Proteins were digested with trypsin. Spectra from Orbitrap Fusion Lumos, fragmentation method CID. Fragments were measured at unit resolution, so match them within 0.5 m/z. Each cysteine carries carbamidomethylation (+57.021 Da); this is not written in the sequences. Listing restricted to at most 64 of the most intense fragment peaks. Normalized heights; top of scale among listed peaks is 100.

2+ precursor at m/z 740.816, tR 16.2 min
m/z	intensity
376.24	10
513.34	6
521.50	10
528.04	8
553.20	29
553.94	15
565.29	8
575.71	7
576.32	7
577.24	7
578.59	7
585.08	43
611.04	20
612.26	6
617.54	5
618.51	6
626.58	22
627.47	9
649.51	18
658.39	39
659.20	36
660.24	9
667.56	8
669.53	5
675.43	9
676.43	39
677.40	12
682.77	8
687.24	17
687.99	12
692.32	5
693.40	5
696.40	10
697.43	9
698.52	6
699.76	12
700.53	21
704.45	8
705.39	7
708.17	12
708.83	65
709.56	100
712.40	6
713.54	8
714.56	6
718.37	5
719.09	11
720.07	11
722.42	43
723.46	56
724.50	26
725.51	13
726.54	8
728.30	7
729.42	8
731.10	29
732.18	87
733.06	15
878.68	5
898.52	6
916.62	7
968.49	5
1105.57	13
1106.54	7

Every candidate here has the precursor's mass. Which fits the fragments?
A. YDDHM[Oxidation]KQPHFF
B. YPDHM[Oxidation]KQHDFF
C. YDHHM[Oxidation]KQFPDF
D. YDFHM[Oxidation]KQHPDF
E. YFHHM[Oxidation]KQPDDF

Result: B, YPDHM[Oxidation]KQHDFF. Series b and y, matched ions: 4 for A, 13 for B, 4 for C, 3 for D and 4 for E.

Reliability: almost certain
Interpreted peaks: 732.18 [prec-18^2] | 585.08 [b9^2] | 658.39 [b10^2] | 553.20 [y8^2] | 611.04 [y9^2] | 1105.57 [y8] | 376.24 [b3] | 565.29 [y4] | 1106.54 [y8 13C] | 898.52 [b7-18] | 513.34 [b4] | 968.49 [y7]